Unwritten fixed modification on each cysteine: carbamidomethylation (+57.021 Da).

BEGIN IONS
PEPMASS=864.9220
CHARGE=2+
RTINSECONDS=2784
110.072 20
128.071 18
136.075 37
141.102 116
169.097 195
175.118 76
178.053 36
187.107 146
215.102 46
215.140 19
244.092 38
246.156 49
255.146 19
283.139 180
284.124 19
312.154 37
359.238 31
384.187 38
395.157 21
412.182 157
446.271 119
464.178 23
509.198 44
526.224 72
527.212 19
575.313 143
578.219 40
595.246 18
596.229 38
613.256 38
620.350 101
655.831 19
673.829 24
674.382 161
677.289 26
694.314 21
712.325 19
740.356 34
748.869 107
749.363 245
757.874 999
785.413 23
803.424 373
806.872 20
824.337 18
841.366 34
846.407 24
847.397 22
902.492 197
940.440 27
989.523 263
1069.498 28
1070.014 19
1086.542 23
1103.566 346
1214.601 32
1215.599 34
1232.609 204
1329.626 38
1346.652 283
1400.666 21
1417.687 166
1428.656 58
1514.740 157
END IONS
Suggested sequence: DVPANENSVEVESLAR
How sure: very high
Monoisotopic mass: 1727.8326 Da | Bonds covered: 14 of 15 | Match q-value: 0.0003 | Measured neutral mass: 1727.829 Da | Order not shown by the fragments: D1-V2
Matched peaks:
757.87  y14 2+
803.42  y7
1103.57  y10
1346.65  y12
989.52  y9
749.36  y14-NH3 2+
1232.61  y11
902.49  y8
169.10  PA internal
283.14  PAN internal
1417.69  y13
674.38  y6
412.18  PANE internal
1514.74  y14
187.11  a2
575.31  y5
446.27  y4
141.10  PA-CO internal
748.87  y14-H2O 2+
175.12  y1
526.22  PANEN internal
246.16  y2
215.10  b2
1329.63  y12-NH3
613.26  PANENS internal
244.09  NE internal
312.15  b3
1215.60  y11-H2O iso1
1214.60  y11-H2O
359.24  y3
673.83  y12 2+
1086.54  y10-NH3
785.41  y7-H2O
1400.67  y13-NH3

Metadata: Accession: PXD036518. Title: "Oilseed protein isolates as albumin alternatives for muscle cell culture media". Conditions of this sample: organism: Brassica napus; material: rapeseed protein isolate; extract: alkaline extraction, acid precipitation, soluble at pH 7.2, ultrafiltration 3 kDa. Protease: trypsin. Fragmentation was carried out by HCD, with Orbitrap Exploris 480 as the instrument.